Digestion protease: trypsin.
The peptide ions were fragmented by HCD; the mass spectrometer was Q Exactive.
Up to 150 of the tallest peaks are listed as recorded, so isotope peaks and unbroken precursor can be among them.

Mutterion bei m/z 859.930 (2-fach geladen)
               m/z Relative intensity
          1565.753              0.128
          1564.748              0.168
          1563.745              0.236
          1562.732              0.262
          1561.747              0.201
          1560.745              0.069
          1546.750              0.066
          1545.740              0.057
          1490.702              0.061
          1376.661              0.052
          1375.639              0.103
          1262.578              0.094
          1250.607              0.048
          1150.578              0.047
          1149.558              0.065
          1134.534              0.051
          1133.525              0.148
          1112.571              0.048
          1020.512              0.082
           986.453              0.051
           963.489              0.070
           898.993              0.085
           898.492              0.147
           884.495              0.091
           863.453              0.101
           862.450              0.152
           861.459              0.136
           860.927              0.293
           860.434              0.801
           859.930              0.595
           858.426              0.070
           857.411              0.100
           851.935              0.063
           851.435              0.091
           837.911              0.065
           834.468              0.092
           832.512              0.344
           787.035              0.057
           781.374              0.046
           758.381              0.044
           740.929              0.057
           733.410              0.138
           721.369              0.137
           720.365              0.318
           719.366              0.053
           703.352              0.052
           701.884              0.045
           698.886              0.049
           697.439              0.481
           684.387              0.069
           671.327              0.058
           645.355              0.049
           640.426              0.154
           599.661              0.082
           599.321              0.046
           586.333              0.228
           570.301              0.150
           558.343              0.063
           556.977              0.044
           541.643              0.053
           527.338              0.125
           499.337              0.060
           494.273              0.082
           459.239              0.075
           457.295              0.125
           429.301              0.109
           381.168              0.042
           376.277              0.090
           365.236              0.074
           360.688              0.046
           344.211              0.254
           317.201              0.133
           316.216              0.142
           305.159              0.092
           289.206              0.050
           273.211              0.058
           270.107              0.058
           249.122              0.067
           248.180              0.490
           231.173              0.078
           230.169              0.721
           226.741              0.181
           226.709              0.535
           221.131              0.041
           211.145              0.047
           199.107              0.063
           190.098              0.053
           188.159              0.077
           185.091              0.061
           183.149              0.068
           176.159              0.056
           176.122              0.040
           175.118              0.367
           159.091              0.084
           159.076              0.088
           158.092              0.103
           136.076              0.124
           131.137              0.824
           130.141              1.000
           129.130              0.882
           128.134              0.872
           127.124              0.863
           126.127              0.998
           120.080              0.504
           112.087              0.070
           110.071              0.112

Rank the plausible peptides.
(tmt)-NLEFETGETFFR
Certainty: 0.99
Other possibilities: n/a

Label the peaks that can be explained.
| m/z | ion |
|---|---|
| 175.118 | y1+ |
| 570.301 | y4+ |
| 857.411 | y7+ |
| 986.453 | y8+ |
| 1133.525 | y9+ |
| 1262.578 | y10+ |
| 1375.639 | y11+ |
| 344.211 | b1+ |
| 457.295 | b2+ |
| 586.333 | b3+ |
| 733.410 | b4+ |
| 862.450 | b5+ |
| 963.489 | b6+ |
| 1020.512 | b7+ |
| 1149.558 | b8+ |
| 1250.607 | b9+ |
| 158.092 | y1-NH3+ |
| 305.159 | y2-NH3+ |
| 316.216 | a1+ |
| 429.301 | a2+ |
| 558.343 | a3+ |
| 859.930 | precursor++ |
| 112.087 | imm R-NH3 |
| 120.080 | imm F |
| 230.169 | cleaved tag |
| 126.127 | tag reporter |
| 127.124 | tag reporter |
| 128.134 | tag reporter |
| 129.130 | tag reporter |
| 130.141 | tag reporter |
| 131.137 | tag reporter |
| 176.122 | y1+ 13C |
| 231.173 | cleaved tag 13C |
| 858.426 | y7+ 13C |
| 860.434 | precursor++ 13C |
| 860.927 | precursor++ 13C2 |
| 863.453 | b5+ 13C |
| 1134.534 | y9+ 13C |
| 1150.578 | b8+ 13C |
| 1376.661 | y11+ 13C |

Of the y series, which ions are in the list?
y1, y4, y7, y8, y9, y10 and y11.

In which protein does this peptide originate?
tRNA (guanine(26)-N(2))-dimethyltransferase (At3g56330, A0A7G2EY93), residues 55 to 66; number of other genes with the same peptide: 1.

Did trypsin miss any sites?
None were missed.

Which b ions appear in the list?
b1, b2, b3, b4, b5, b6, b7, b8 and b9.